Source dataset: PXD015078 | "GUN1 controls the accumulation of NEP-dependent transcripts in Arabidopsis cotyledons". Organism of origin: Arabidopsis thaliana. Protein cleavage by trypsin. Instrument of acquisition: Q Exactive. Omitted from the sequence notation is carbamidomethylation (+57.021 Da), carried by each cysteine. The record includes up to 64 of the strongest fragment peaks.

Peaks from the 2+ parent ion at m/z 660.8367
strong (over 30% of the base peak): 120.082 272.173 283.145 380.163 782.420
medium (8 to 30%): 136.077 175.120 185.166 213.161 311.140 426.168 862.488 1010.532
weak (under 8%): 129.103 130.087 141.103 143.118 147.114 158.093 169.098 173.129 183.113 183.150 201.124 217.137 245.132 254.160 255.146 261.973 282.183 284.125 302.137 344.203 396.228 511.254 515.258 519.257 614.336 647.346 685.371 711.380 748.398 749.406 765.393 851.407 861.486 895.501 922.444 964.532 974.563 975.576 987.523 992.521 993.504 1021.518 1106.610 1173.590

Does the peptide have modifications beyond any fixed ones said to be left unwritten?
Yes. To be listed: formylation on S3.

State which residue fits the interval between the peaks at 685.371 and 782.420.
Subtraction gives 97.049, which matches the residue mass of proline (P) (97.053).

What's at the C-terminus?
R, arginine.

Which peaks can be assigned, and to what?
175.120 [y_1 +R], 272.173 [y_2 +P], 685.371 [y_6], 782.420 [y_7 +P], 895.501 [y_8 +L], 1010.532 [y_9 +S[Formyl]], 1173.590 [y_10 +Y], 311.140 [b_2 +FY], 426.168 [b_3 +S[Formyl]], 158.093 [y_1-NH3], 254.160 [y_2-H2O], 255.146 [y_2-NH3], 765.393 [y_7-NH3], 992.521 [y_9-H2O], 993.504 [y_9-NH3], 283.145 [a_2], 141.103 [internal PA-CO], 169.098 [internal PA], 282.183 [internal LPA], 396.228 [internal PALN], 511.254 [internal PALND], 120.082 [F immonium], 136.077 [Y immonium]

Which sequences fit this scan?
FYS[Formyl]LPALNDPR
Match confidence: 90%

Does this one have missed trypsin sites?
Zero missed sites.

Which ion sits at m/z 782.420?
m/z 782.420 is identified as y_7, representing the last 7 residues (PALNDPR), charge 1+.

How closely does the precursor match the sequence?
We calculate m/z 660.8328, so the error is +5.9 ppm.